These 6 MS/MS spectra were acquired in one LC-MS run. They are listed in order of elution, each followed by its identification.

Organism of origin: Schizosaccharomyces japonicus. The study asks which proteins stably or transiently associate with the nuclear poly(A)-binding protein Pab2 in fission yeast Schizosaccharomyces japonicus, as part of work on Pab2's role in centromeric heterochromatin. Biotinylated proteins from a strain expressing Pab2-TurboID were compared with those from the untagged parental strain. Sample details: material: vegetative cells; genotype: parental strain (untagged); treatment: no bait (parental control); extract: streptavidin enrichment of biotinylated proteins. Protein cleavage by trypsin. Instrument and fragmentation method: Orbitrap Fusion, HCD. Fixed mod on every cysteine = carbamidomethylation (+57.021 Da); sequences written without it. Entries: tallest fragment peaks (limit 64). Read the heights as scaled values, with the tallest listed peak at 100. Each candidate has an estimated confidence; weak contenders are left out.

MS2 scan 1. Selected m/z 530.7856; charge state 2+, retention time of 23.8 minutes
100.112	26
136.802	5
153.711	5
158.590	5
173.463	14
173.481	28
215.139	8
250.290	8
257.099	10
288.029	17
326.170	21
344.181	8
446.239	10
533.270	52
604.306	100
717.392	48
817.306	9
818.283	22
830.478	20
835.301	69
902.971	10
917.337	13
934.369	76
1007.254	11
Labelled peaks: {"446.239": "y4", "533.270": "y5 +S", "604.306": "y6 +A", "717.392": "y7 +L", "830.478": "y8 +L", "344.181": "b3 +ETL", "326.170": "b3-H2O", "215.139": "internal TL"}
Top hit: ETLLASSPSR
How sure: 99%
Alternatives: none
Modified residues: none
Mass error: +0.6 ppm
Protein: Translation initiation factor eIF4G (tif471, B6JZC5)
Location: 672-681
Order not fixed by the main ion series: E1-T2, S7-R10

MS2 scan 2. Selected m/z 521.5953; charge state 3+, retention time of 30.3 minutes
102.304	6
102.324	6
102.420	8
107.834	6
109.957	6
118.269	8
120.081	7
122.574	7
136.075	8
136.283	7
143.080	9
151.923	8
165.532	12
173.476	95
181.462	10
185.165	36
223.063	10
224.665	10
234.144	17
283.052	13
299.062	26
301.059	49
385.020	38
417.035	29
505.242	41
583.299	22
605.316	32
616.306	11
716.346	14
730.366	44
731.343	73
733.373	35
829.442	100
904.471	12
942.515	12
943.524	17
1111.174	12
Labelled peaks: {"234.144": "y2 +SK", "605.316": "y5 +EIE", "733.373": "y6 +Q", "505.242": "b4", "731.343": "b6 +PE", "716.346": "y6-NH3", "120.081": "F immonium"}
Top hit: KFNDPEVQEIESK
How sure: 90%
Alternatives: none
Modified residues: none
Mass error: +1.1 ppm
Protein: Heat shock protein Pss1 (pss1, B6K708)
Location: 78-90
Order not fixed by the main ion series: K1-D4, P5-E6, E9-E11, S12-K13

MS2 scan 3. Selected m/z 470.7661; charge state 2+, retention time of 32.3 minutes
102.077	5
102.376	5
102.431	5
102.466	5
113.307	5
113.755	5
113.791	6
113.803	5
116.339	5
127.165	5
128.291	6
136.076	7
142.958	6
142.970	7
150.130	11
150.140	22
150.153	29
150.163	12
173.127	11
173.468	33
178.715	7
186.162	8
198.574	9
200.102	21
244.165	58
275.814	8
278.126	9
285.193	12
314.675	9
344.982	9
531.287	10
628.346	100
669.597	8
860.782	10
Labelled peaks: {"531.287": "y4", "628.346": "y5 +P", "314.675": "y5 2+", "200.102": "b3 +AGA"}
Top hit: AGALPPTWK
How sure: 90%
Alternatives: none
Modified residues: none
Mass error: -0.2 ppm
Order not fixed by the main ion series: A1-A3, P6-K9

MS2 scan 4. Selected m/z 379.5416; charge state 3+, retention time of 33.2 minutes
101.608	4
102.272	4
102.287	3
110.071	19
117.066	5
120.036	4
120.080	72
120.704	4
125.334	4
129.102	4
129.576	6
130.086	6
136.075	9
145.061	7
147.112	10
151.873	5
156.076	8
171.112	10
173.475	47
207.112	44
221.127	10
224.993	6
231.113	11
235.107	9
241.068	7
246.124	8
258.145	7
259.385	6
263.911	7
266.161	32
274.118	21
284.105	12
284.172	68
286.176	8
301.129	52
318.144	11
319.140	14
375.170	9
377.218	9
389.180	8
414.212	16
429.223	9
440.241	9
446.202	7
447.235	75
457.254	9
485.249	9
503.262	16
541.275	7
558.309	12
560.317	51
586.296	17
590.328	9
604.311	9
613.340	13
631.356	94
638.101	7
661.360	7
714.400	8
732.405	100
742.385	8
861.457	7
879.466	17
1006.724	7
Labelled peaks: {"147.112": "y1 +K", "284.172": "y2 +H", "447.235": "y3 +Y", "560.317": "y4 +I", "631.356": "y5 +A", "732.405": "y6 +T", "879.466": "y7 +F", "440.241": "y7 2+", "171.112": "b2 +LG", "258.145": "b3 +S", "129.102": "y1-H2O", "130.086": "y1-NH3", "266.161": "y2-H2O", "429.223": "y3-H2O", "714.400": "y6-H2O", "861.457": "y7-H2O", "503.262": "y9-H2O 2+", "117.066": "internal GS-CO", "145.061": "internal GS", "207.112": "internal SF-CO", "235.107": "internal SF", "286.176": "internal TAI", "301.129": "internal YH", "414.212": "internal IYH", "485.249": "internal AIYH", "110.071": "H immonium", "120.080": "F immonium", "136.075": "Y immonium"}
Top hit: LGSFTAIYHK
How sure: 99%
Alternatives: none
Modified residues: none
Mass error: +0.3 ppm
Protein: 40S ribosomal protein S7 (rps7, B6JZK6)
Location: 168-177
Order not fixed by the main ion series: L1-G2

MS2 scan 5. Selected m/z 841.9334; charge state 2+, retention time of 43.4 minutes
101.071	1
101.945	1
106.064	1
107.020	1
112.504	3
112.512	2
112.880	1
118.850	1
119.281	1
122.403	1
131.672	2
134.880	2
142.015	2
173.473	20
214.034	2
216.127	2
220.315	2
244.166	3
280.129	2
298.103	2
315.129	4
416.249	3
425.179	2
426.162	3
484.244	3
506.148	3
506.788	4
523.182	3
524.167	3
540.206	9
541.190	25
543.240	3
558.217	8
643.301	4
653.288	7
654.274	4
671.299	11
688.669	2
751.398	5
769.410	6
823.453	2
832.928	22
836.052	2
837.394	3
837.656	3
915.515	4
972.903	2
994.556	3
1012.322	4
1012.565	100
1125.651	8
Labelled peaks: {"244.166": "y2 +PK", "416.249": "y4 +TA", "915.515": "y9", "1012.565": "y10 +P", "506.788": "y10 2+", "1125.651": "y11 +I", "315.129": "b3 +QGE", "558.217": "b5 +QD", "671.299": "b6 +I", "994.556": "y10-H2O", "298.103": "b3-NH3", "425.179": "b4-H2O", "426.162": "b4-NH3", "540.206": "b5-H2O", "541.190": "b5-NH3", "653.288": "b6-H2O", "654.274": "b6-NH3", "101.071": "a1", "643.301": "a6", "832.928": "parent-H2O 2+", "484.244": "internal PGLTD"}
Top hit: QGEQDIPGLTDITAPK
How sure: 90%
Alternatives: none
Modified residues: none
Mass error: -0.0 ppm
Protein: 40S ribosomal protein S6 (rps6a, B6K590)
Location: 116-131
Order not fixed by the main ion series: Q1-E3, Q4-D5, G8-I12, T13-A14, P15-K16

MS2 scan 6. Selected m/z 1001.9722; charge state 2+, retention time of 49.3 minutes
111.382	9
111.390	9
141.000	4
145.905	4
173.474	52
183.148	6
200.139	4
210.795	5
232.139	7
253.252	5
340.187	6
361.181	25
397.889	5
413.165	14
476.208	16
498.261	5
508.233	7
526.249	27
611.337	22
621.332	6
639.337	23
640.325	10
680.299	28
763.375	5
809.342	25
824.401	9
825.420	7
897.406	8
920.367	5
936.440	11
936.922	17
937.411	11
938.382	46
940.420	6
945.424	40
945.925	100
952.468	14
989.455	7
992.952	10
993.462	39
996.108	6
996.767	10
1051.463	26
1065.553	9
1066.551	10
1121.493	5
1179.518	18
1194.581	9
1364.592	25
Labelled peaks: {"232.139": "y2 +GR", "361.181": "y3 +E", "476.208": "y4 +D", "680.299": "y6 +GF", "809.342": "y7 +E", "938.382": "y8 +E", "1051.463": "y9 +I", "1179.518": "y10 +Q", "1364.592": "y12 +GQ", "945.424": "y17 2+", "340.187": "b3 +LPE", "526.249": "b5 +GE", "639.337": "b6 +L", "952.468": "b9 +GQQ", "1065.553": "b10 +I", "1194.581": "b11 +E", "920.367": "y8-H2O", "508.233": "b5-H2O", "183.148": "a2", "611.337": "a6", "992.952": "parent-H2O 2+", "993.462": "parent-NH3 2+", "413.165": "internal PEGE", "1066.551": "b10 13C"}
Top hit: LPEGELGQQIEEGFDEGR
How sure: 99%
Alternatives: none
Modified residues: none
Mass error: +0.9 ppm
Protein: Eukaryotic translation initiation factor 5A (tif512, B6K190)
Location: 115-132
Order not fixed by the main ion series: P2-E3, G4-E5, G7-Q8, G13-F14, G17-R18